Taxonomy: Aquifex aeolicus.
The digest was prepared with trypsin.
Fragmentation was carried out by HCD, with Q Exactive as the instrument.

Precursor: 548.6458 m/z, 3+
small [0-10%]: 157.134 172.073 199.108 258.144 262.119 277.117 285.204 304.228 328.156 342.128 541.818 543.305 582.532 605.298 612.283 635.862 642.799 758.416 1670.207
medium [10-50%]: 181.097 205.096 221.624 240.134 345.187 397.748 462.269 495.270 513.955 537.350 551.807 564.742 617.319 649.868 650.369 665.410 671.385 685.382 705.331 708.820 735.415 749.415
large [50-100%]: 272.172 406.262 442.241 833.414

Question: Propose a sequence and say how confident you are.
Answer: GREVYLDLRPVAQK, 99%

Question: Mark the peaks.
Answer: 833.414 b7, 406.262 y7²⁺, 442.241 b4, 221.624 b4²⁺, 685.382 b12²⁺, 749.415 b13²⁺, 650.369 b11²⁺ iso1, 397.748 y7-NH3²⁺, 551.807 b9²⁺, 649.868 b11²⁺, 605.298 b5, 258.144 y2-NH3

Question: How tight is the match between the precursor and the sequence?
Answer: From the calculated m/z, 548.6458, an error of 0.0 ppm follows.

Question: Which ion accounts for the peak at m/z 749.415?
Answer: At m/z 749.415: b13²⁺, corresponding to the first 13 residues (GREVYLDLRPVAQ), charge 2+.

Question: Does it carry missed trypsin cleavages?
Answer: The sequence shows 1: after R2.

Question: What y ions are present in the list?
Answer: y7.